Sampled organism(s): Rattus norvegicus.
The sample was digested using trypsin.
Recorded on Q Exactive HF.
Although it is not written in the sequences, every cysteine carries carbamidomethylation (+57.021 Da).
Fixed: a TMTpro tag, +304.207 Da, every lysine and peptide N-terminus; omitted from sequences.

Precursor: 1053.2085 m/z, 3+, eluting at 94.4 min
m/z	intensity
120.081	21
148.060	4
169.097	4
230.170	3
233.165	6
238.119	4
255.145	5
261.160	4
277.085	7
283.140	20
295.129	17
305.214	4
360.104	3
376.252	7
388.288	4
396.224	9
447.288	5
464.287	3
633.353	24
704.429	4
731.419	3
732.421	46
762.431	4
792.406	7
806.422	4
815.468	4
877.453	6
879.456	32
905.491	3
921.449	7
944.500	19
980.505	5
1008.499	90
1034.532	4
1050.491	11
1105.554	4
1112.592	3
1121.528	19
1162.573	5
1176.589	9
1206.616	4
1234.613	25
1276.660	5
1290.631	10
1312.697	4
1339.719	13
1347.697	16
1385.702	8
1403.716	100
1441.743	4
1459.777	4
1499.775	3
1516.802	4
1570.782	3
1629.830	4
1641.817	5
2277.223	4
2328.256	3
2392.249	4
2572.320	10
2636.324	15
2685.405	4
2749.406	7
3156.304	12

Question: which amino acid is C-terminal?
That is glutamate (E).

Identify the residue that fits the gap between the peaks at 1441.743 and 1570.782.
Observed 129.039, residue mass 129.043, matched to glutamate (E).

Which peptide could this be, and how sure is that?
AAGEVM[+15.9949]EPANLLAEEKDEDLLFE, 99%

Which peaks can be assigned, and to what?
* 148.060 = y1
* 295.129 = y2
* 1312.697 = y8
* 1441.743 = y9
* 1570.782 = y10
* 1641.817 = y11
* 376.252 = b1
* 447.288 = b2
* 633.353 = b4
* 732.421 = b5
* 879.456 = b6
* 1008.499 = b7
* 1105.554 = b8
* 1176.589 = b9
* 1290.631 = b10
* 1403.716 = b11
* 1516.802 = b12
* 944.500 = b7-CH4SO
* 1112.592 = b9-CH4SO
* 1339.719 = b11-CH4SO
* 1385.702 = b11-H2O
* 1499.775 = b12-NH3
* 704.429 = a5
* 980.505 = a7
* 169.097 = PA internal
* 233.165 = LF-CO internal
* 261.160 = LF internal
* 277.085 = M[+15.9949]E internal
* 283.140 = PAN internal
* 360.104 = DED internal
* 396.224 = PANL internal
* 762.431 = AEEK internal
* 792.406 = KDED internal
* 806.422 = EEKD internal
* 120.081 = Imm-F
* 305.214 = cleaved tag

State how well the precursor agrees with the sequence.
+0.1 ppm, based on a calculated m/z of 1053.2084.

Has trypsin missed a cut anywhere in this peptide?
Total missed: 1 (after K16).

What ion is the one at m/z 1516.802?
Peak at m/z 1516.802, assigned b12: the first 12 residues (AAGEVMEPANLL), charge 1+.

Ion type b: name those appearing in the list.
b1, b2, b4, b5, b6, b7, b8, b9, b10, b11 and b12.